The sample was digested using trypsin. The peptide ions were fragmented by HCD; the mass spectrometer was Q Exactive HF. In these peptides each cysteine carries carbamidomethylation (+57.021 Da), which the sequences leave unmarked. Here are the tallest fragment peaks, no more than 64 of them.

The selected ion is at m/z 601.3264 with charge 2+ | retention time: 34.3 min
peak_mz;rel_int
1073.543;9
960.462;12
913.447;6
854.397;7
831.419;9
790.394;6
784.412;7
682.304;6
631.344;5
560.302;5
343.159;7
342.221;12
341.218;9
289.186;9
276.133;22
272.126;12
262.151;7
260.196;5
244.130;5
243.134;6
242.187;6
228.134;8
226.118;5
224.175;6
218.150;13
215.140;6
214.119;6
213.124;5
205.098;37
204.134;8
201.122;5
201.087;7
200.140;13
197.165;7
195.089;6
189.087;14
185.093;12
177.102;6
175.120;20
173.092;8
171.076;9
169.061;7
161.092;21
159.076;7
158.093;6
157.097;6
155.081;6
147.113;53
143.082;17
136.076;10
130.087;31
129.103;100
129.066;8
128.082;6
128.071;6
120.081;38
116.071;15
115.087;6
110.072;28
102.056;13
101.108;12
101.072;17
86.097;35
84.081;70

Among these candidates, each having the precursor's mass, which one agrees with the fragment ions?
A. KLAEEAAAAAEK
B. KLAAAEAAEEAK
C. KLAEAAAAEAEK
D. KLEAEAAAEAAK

KLEAEAAAEAAK, candidate D. Tally of matched b and y ions: 7 for A, 5 for B, 4 for C and 11 for D.

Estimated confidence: 99%
Peak identities: 129.103 = y1-H2O, 84.081 = immonium K-NH3, 147.113 = y1, 86.097 = immonium L/I, 130.087 = y1-NH3, 102.056 = immonium E, 218.150 = y2, 200.140 = y2-H2O, 272.126 = int. AEA, 960.462 = y10, 101.108 = a1, 1073.543 = y11, 831.419 = y9, 289.186 = y3, 784.412 = b8, 343.159 = int. AEAA, 913.447 = b9, 224.175 = b2-H2O, 242.187 = b2, 214.119 = int. AAA, 631.344 = y7, 560.302 = y6, 201.122 = y2-NH3